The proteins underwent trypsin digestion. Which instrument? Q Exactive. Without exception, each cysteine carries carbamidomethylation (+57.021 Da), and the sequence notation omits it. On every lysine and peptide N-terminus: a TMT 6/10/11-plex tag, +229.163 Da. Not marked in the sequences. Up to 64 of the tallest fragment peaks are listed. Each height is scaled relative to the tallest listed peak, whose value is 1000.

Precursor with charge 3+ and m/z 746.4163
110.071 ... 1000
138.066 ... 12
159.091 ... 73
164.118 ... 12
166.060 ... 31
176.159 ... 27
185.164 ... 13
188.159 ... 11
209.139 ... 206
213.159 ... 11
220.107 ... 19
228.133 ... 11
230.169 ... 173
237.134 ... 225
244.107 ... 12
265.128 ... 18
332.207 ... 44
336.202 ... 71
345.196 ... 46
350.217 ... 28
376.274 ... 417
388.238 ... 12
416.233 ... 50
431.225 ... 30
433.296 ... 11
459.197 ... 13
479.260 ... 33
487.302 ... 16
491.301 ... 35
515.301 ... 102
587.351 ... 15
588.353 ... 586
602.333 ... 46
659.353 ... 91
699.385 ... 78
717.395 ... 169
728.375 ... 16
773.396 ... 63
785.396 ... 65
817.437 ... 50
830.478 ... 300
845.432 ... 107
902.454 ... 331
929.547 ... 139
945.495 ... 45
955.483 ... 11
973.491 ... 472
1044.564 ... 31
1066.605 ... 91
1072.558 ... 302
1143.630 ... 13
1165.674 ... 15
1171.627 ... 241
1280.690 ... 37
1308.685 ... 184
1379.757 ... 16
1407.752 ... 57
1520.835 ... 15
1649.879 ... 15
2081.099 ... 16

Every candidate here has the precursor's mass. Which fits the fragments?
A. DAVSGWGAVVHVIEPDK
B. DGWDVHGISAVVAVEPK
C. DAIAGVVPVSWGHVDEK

(A)
Matches (b and y ions) = 22 for A, 2 for B and 3 for C.

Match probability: 99%
Peak assignments: 110.07 [imm. H], 159.09 [imm. W], 185.16 [internal VI-CO], 209.14 [internal VH-CO], 213.16 [internal VI], 228.13 [internal GAV], 230.17 [intact tag], 237.13 [internal VH], 244.11 [internal GW], 336.20 [internal VVH], 345.20 [b1], 350.22 [internal HVI], 376.27 [y1], 388.24 [a2], 416.23 [b2], 479.26 [internal HVIE], 487.30 [a3], 491.30 [y2], 515.30 [b3], 588.35 [y3], 602.33 [b4], 659.35 [b5], 699.39 [y4-H2O], 717.40 [y4], 817.44 [a6], 830.48 [y5], 845.43 [b6], 902.45 [b7], 929.55 [y6], 945.50 [a8], 955.48 [b8-H2O], 973.49 [b8], 1044.56 [a9], 1066.61 [y7], 1072.56 [b9], 1143.63 [a10], 1165.67 [y8], 1171.63 [b10], 1280.69 [a11], 1308.69 [b11], 1379.76 [a12], 1407.75 [b12], 1520.84 [b13], 1649.88 [b14]